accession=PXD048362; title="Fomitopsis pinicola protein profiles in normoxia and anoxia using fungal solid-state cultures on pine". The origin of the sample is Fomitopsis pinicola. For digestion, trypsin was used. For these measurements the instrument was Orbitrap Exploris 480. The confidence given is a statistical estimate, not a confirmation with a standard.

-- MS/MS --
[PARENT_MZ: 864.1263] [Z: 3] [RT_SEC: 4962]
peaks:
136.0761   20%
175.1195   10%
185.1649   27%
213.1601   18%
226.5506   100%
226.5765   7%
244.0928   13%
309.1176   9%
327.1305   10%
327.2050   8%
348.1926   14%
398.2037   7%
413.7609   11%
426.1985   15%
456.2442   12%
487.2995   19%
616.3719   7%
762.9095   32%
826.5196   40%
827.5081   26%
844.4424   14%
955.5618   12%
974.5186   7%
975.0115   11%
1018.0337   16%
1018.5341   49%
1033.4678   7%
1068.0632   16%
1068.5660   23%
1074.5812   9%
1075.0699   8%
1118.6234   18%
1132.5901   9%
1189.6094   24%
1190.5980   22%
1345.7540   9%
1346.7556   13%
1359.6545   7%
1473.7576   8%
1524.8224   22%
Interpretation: VLNEVSAGRFGDGGIYEPLLNTIR
Estimated confidence: almost certain, 99%
Runners-up: -
Chemical formula: C115H184N32O36 | Precursor mass error: +0.8 ppm | Matched intensity: 50% | Backbone bonds with an ion: 12 of 23 | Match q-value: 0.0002 | Precursor neutral mass: 2589.357 Da | Residues the ladder does not order: V1-L2, A7-D12, P18-L19, L20-I23
What each peak is: {"y1 +R": 175.12, "y5": 616.37, "y7 +PL": 826.52, "y7²⁺": 413.76, "y8 +E": 955.56, "y9 +Y": 1118.62, "y12 +GGI": 1345.75, "y18²⁺": 975.01, "y19²⁺ +S": 1018.53, "y20²⁺ +V": 1068.06, "y21²⁺ +E": 1132.59, "y22²⁺ +N": 1189.61, "b2 +VL": 213.16, "b3 +N": 327.21, "b4 +E": 456.24, "b14": 1359.65, "a2": 185.16, "int NE": 244.09, "Imm-Y": 136.08, "y20²⁺ iso1": 1068.57, "y12 iso1": 1346.76}